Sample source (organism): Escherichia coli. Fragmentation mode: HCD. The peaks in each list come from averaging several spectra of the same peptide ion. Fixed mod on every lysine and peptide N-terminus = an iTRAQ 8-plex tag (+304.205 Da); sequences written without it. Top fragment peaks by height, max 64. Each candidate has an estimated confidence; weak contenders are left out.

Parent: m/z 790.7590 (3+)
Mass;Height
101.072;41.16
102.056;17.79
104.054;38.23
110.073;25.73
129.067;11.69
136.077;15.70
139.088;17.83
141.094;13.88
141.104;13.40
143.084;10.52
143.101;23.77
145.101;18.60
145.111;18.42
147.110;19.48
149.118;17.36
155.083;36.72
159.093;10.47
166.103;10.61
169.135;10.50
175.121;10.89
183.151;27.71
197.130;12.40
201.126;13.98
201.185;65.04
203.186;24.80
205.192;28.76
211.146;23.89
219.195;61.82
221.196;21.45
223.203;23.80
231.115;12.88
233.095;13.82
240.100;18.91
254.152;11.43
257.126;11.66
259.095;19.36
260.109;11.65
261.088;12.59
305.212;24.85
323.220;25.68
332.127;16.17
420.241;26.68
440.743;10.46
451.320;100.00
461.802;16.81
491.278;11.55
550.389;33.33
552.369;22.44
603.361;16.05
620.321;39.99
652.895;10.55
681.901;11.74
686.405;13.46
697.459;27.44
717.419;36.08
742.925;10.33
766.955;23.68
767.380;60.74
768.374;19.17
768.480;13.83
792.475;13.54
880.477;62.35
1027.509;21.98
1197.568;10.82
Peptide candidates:
1. DAEFLFTSMQQAFVK | 99%
Modifications: only the fixed ones; Elemental formula: C95[13C]14H168N24[15N]2O30S; Calculated monoisotopic mass: 2369.2551 Da; Matched intensity: 34%; Order not fixed by the main ion series: F6-A12
Peak identities: 101.07 [imm. Q], 102.06 [imm. E], 104.05 [imm. M], 305.21 [intact tag], 420.24 [b1], 451.32 [y1], 491.28 [b2], 550.39 [y2], 620.32 [b3], 697.46 [y3], 767.38 [b4], 768.37 [b4 M+1], 880.48 [b5]